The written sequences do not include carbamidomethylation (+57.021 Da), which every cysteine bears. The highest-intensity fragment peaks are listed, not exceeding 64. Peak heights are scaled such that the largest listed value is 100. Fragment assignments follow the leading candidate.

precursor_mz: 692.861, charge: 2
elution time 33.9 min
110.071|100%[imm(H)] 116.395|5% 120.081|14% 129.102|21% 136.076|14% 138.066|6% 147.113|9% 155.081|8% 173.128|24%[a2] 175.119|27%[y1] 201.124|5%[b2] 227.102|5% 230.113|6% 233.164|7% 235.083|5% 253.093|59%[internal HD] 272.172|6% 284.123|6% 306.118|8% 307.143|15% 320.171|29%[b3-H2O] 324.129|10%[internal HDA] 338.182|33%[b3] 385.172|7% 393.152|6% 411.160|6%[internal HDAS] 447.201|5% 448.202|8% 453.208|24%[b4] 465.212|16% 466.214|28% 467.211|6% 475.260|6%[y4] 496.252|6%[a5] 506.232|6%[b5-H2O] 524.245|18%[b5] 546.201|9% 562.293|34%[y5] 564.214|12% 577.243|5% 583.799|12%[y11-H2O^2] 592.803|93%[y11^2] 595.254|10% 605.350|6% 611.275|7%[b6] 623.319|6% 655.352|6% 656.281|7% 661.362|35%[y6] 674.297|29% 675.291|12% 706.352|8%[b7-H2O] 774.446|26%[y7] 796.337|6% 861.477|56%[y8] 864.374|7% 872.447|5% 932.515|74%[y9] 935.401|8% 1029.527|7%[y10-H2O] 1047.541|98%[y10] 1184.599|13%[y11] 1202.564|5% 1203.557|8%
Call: SIHDASLVSTAQR (99%)
Modifications: none | Formula: C57H97N19O21 | Monoisotopic mass: 1383.7106 Da | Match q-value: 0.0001 | From protein: Zinc finger protein 765 (ZNF765, Q7L2R6) | Organism: Homo sapiens | Neutral mass: 1383.707 Da | Stretches of unproven order: S1-I2, T10-Q12

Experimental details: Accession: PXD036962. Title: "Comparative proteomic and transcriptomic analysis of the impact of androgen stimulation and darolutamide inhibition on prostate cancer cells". Sample species: Homo sapiens. Androgen-sensitive VCaP prostate cancer cells were stimulated with the synthetic androgen R1881 and treated with the AR antagonist darolutamide, and profiled by label-free proteomics at two time points. The study compares protein responses with transcript responses to androgen stimulation and AR inhibition. Conditions of this sample: strain: VCaP; material: prostate cancer cell line. Cleaved with trypsin. How were the spectra acquired? On Q Exactive Plus, using HCD.